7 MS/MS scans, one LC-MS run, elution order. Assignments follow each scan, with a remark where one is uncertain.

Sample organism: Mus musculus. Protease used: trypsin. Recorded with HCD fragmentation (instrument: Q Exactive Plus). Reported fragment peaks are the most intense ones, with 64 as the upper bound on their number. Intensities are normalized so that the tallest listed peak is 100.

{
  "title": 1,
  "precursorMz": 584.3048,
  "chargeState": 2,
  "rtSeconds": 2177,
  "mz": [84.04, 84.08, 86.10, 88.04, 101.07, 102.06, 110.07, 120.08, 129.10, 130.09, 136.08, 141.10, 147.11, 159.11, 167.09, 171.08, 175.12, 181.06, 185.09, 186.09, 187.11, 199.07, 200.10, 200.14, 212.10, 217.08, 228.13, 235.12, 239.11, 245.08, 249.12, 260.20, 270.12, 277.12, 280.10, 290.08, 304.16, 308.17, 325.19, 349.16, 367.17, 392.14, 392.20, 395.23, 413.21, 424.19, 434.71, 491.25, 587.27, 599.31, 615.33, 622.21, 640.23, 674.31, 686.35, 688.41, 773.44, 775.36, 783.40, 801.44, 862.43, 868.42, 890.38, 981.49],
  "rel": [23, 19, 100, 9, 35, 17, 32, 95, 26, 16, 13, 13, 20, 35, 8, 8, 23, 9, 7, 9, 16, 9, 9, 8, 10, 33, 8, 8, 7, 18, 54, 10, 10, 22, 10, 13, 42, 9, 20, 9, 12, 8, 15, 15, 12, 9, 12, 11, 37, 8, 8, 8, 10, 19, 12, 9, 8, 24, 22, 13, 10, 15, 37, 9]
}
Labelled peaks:
mz,ion
270.12,y3 +HGG
367.17,y4 +P
868.42,y8
434.71,y8²⁺
981.49,y9 +I
491.25,y9²⁺
187.11,b2 +SV
801.44,b7
349.16,y4-H2O
159.11,a2
773.44,a7
86.10,Imm-L/I
110.07,Imm-H
Possible peptides:
1) SVIGH(+57.02)LHPHGG, probability 0.20
2) SVIGHLH(+57.02)PHGG, probability 0.15
Localization is not certain.

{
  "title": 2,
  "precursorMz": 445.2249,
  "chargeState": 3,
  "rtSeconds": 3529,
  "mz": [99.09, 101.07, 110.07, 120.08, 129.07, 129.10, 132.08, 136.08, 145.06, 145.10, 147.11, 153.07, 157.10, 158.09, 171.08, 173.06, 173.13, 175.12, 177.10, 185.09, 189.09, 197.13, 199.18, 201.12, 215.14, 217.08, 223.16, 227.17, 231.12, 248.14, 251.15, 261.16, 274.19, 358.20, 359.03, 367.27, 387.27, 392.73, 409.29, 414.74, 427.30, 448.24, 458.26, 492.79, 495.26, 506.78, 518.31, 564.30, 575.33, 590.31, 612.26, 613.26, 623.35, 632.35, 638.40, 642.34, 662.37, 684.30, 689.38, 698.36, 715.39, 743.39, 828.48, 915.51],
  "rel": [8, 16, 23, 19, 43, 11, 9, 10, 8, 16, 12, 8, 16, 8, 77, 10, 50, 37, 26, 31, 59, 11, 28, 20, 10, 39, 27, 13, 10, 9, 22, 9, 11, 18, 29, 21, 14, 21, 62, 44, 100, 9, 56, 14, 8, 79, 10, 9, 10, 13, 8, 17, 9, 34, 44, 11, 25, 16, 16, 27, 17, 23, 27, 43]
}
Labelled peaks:
mz,ion
175.12,y1 +R
274.19,y2 +V
387.27,y3 +I
518.31,y4 +M
575.33,y5 +G
632.35,y6 +G
217.08,b2 +TD
158.09,y1-NH3
684.30,b6-H2O
189.09,a2
Possible peptides:
1) TDPSIM(+57.02)GGMIVR, probability 0.35
2) (+57.02)-TDPSIMGGMIVR, probability 0.25
3) TDPSIMGGM(+57.02)IVR, probability 0.10
Localization is not certain.

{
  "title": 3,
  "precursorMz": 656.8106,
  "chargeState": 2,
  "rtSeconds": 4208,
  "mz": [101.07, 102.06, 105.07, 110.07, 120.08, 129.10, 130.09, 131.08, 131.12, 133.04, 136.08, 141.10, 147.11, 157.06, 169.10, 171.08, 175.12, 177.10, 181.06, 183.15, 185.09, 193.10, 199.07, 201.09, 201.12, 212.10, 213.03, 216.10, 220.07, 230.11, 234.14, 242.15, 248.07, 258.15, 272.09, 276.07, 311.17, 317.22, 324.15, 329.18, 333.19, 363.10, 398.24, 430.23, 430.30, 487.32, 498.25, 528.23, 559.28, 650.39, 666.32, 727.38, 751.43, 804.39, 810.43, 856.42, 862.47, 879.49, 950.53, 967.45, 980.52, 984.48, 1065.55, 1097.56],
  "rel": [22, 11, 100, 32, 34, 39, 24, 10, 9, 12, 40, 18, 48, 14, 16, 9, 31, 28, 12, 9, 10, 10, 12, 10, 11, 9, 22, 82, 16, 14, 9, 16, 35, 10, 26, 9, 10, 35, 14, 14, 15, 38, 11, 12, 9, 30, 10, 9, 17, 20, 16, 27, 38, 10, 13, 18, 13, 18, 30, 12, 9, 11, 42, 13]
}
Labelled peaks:
mz,ion
147.11,y1 +K
317.22,y3 +GL
487.32,y5 +GI
650.39,y6 +Y
751.43,y7 +T
879.49,y8 +Q
950.53,y9 +A
1065.55,y10 +D
248.07,b2 +SC(+57.02)
363.10,b3 +D
129.10,y1-H2O
130.09,y1-NH3
862.47,y8-NH3
220.07,a2
101.07,Imm-Q
133.04,Imm-C(cam)
136.08,Imm-Y
Possible peptides:
1) SC(+57.02)DAQTYGIGLK, probability 0.99
Backbone bonds with an ion: 8 of 11
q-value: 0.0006

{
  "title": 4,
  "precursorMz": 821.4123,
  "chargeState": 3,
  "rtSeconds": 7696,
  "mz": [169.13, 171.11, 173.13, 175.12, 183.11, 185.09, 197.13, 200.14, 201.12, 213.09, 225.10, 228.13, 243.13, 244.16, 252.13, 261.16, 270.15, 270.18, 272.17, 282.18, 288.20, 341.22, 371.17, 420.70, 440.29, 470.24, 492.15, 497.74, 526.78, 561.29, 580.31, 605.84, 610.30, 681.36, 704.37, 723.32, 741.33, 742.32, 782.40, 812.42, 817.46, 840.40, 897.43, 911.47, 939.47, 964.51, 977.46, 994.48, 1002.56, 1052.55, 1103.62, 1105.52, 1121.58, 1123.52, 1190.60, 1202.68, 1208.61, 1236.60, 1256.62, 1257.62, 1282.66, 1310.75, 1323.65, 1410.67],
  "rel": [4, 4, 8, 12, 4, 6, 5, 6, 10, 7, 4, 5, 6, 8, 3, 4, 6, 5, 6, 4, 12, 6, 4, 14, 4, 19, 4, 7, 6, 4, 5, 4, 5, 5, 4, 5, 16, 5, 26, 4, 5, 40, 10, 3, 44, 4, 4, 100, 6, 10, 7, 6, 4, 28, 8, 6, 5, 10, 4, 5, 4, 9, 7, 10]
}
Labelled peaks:
mz,ion
175.12,y1 +R
288.20,y2 +I
580.31,y4 +YE
681.36,y5 +T
782.40,y6 +T
897.43,y7 +N(+0.98)
994.48,y8 +P
497.74,y8²⁺
1123.52,y9 +E
1236.60,y10 +L
1323.65,y11 +S
1410.67,y12 +S
225.10,b2 +SH
610.30,b6
741.33,b7 +M
371.17,b7²⁺
840.40,b8 +V
420.70,b8²⁺
939.47,b9 +V
470.24,b9²⁺
1052.55,b10 +L
526.78,b10²⁺
977.46,y8-NH3
1105.52,y9-H2O
723.32,b7-H2O
1121.58,b11-H2O
561.29,b11-H2O²⁺
1208.61,b12-H2O
911.47,a9
173.13,internal LS-CO
183.11,internal LS-H2O
185.09,internal PN(+0.98)-CO
200.14,internal VQ-CO
201.12,internal LS
213.09,internal PN(+0.98)
228.13,internal VQ
243.13,internal LE
Possible peptides:
1) SHGVQTMVVLSSLEPN(+0.98)TTYEIR, probability 0.99
Backbone bonds with an ion: 16 of 21
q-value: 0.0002

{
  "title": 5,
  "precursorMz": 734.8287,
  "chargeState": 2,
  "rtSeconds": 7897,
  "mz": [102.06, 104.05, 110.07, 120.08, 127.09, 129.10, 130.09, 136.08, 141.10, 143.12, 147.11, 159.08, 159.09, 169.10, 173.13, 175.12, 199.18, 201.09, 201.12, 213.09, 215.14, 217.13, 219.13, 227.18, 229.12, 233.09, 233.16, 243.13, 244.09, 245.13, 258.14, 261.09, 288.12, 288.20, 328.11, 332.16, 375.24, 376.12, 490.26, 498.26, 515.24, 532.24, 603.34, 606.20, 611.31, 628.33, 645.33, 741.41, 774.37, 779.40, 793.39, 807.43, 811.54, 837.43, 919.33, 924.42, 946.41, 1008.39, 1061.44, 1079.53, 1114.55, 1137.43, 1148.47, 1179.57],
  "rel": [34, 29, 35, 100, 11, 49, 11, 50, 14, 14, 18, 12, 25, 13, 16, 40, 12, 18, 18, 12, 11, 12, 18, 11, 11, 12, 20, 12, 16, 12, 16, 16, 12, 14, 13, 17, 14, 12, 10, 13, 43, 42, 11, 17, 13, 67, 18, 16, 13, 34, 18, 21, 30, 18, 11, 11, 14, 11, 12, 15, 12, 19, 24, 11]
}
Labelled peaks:
mz,ion
219.13,y2 +LS
261.09,b2 +ME
376.12,b3 +D
606.20,b5 +TE
1008.39,b9
1137.43,b10 +E
201.12,y2-H2O
919.33,b8-H2O
233.09,a2
288.12,internal SAE
332.16,internal PFS
532.24,internal PFSAE
102.06,Imm-E
104.05,Imm-M
120.08,Imm-F
Possible peptides:
1) MEDTEPFSAELLS, probability 0.80

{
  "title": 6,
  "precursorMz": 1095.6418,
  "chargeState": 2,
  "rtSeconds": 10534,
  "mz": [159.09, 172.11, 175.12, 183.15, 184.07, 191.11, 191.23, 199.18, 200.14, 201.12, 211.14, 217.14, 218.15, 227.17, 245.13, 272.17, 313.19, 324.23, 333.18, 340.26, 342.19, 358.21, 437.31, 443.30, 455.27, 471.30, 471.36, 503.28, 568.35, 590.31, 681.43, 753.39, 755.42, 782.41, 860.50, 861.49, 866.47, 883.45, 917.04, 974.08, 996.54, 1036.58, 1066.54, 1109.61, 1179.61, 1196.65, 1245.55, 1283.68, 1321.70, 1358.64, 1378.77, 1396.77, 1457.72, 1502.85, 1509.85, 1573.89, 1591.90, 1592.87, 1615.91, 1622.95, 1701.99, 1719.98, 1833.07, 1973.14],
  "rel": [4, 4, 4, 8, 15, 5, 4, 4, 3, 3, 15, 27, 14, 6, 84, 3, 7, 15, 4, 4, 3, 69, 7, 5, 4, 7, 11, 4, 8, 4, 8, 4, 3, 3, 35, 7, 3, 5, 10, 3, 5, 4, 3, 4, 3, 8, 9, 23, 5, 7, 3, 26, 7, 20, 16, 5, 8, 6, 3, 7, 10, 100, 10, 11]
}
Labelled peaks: none
Possible peptides: unknown

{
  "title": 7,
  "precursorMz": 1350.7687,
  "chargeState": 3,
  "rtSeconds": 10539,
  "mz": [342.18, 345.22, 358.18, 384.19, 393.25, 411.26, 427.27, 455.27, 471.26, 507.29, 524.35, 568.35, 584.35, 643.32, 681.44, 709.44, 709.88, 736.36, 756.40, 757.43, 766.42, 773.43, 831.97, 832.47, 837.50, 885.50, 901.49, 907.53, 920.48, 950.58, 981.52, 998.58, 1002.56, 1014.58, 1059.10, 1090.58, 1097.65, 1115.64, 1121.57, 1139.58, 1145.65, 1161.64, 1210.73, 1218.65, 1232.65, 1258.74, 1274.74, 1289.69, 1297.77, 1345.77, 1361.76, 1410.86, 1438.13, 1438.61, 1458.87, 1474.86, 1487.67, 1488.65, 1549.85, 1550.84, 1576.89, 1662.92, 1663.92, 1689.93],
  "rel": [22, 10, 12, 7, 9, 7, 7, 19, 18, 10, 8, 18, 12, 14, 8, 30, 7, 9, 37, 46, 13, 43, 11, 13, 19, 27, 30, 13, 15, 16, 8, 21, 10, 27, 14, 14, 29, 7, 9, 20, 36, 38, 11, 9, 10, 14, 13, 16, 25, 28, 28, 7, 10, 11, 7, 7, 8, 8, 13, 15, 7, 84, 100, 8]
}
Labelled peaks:
mz,ion
345.22,y3 +AVR
773.43,y7
901.49,y8 +Q
1014.58,y9 +I
1161.64,y10 +F
1274.74,y11 +L
1361.76,y12 +S
643.32,b6
756.40,b7 +L
981.52,b9 +PQ
1139.58,b11 +GT
1549.85,b15
1662.92,b16 +I
831.97,b16²⁺
1002.56,b19²⁺ +PML
1059.10,b20²⁺ +I
1115.64,b21²⁺ +I
709.44,y7-CH4SO
837.50,y8-CH4SO
950.58,y9-CH4SO
1097.65,y10-CH4SO
1210.73,y11-CH4SO
1297.77,y23-NH3²⁺
1121.57,b11-H2O
709.88,b14-H2O²⁺
766.42,b15-H2O²⁺
342.18,internal IPM
384.19,internal PQGT
411.26,internal PISL
455.27,internal LIPM
524.35,internal PISLI
568.35,internal PMLII
681.44,internal PMLIII
832.47,b16²⁺+i
1550.84,b15+i
1663.92,b16+i
Possible peptides:
1) SSLAHFLPQGTPISLIPMLIIIETISLFIQPM(+15.99)ALAVR as its M+3 isotope, probability 0.90
Backbone bonds with an ion: 16 of 36
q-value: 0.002